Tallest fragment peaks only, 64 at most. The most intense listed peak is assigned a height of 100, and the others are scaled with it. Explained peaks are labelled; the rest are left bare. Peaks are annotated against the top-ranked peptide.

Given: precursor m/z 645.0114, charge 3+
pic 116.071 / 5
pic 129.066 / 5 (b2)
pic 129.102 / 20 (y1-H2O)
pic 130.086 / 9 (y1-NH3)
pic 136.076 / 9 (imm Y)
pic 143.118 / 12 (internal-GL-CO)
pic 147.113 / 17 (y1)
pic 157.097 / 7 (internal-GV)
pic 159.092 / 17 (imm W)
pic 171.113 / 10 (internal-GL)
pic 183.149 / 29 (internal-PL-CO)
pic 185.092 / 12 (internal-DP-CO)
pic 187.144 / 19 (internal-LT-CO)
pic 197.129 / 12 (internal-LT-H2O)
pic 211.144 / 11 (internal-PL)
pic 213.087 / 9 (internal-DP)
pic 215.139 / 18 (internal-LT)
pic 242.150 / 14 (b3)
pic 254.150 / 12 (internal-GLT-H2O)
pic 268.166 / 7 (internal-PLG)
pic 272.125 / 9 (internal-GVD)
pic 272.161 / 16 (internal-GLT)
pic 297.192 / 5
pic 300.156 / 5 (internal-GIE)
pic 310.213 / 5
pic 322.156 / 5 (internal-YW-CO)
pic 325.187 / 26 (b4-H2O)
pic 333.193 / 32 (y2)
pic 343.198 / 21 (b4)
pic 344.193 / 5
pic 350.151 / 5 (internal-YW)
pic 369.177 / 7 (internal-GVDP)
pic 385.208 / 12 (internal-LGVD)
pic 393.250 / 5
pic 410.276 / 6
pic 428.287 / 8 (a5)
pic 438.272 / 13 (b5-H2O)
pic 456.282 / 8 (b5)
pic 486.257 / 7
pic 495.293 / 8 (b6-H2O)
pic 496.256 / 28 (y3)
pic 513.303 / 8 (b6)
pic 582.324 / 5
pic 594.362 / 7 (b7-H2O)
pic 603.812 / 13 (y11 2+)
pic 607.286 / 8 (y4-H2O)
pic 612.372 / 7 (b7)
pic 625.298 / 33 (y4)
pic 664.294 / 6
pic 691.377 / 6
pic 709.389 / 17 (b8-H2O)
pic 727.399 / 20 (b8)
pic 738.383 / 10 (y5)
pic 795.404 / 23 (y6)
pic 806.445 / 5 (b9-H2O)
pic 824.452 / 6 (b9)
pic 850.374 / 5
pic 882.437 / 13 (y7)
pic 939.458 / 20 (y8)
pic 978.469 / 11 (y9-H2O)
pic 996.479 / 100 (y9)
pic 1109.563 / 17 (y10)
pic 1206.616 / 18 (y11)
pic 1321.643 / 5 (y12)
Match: AGLTLGVDPLGGSGIEYWK
Estimated confidence: confident
Formula: C89H137N21O27
Theoretical neutral mass: 1931.9993 Da
Error: +6.8 ppm
Neutral mass: 1932.012 Da
Stretches of unproven order: A1-G2

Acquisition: Cleaved with trypsin. Which fragmentation method? HCD.